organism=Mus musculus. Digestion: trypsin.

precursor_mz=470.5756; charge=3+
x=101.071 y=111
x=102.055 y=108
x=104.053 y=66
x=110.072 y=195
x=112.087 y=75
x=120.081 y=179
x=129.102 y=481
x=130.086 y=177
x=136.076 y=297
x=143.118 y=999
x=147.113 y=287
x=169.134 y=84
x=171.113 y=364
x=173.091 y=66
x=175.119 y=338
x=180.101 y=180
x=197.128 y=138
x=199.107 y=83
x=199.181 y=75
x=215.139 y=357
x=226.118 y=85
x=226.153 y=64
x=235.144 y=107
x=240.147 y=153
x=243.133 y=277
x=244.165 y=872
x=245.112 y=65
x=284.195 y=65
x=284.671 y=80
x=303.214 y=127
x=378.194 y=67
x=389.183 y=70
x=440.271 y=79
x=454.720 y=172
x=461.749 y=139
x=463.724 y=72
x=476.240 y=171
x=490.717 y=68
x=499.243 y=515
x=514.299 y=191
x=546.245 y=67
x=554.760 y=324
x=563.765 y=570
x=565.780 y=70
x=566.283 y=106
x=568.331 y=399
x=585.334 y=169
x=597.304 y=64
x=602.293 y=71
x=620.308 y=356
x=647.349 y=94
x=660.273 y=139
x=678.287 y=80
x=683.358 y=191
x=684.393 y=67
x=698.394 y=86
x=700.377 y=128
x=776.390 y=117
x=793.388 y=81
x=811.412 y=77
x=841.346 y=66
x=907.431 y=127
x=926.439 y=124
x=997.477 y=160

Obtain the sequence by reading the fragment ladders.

The precursor ion at m/z 470.5756 carries charge 3+, so its neutral mass is 1408.705 Da.

Starting from water plus a proton (19.018), the y series reads from the C-terminus:
y1 147.113: +128.095 = K
y2 303.214: +156.101 = R
y3 440.271: +137.057 = H
y? 568.331: +128.060 = possibly Q, or A + G (order not shown)
y? 683.358: +115.027 = D
y? 811.412: +128.054 = Q
y? 926.439: +115.027 = possibly D
y? 997.477: +71.038 = A
Interval from the last y ion to the full peptide (MH+): 412.24 = an unassigned stretch

Starting from a proton (1.007), the b series reads from the N-terminus:
b2 171.113: +170.106 = possibly A + V, or G + L/I (order not shown)
b3 284.195: +113.082 = L/I

The complement of y 997.477 lies 129.05 from b 284.195: E

The steps fix [gap 170.106]LEA[gap 115.027]QD[gap 128.060]HRK, where a mass stands for residues that they leave open. Mass does not tell L from I, so L stands for either.

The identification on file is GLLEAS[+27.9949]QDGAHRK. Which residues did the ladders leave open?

- GL: calculated 170.106, observed 170.106
- S[+27.9949]: calculated 115.027, observed 115.027
- GA: calculated 128.059, observed 128.060
The peptide's calculated mass is 1408.706 Da.

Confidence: probable, 90%
Peaks accounted for: y1 = 147.113; y2 = 303.214; y3 = 440.271; y5 = 568.331; y5++ = 284.671; y6 = 683.358; y7 = 811.412; y8 = 926.439; y8++ = 463.724; y9 = 997.477; y9++ = 499.243; y10++ = 563.765; y11++ = 620.308; b2 = 171.113; b3 = 284.195; y1-H2O = 129.102; y1-NH3 = 130.086; y8-H2O++ = 454.720; y10-H2O++ = 554.760; a2 = 143.118; internal-LE-CO = 215.139; internal-LE = 243.133; Q immonium = 101.071; E immonium = 102.055; H immonium = 110.072; R-NH3 immonium = 112.087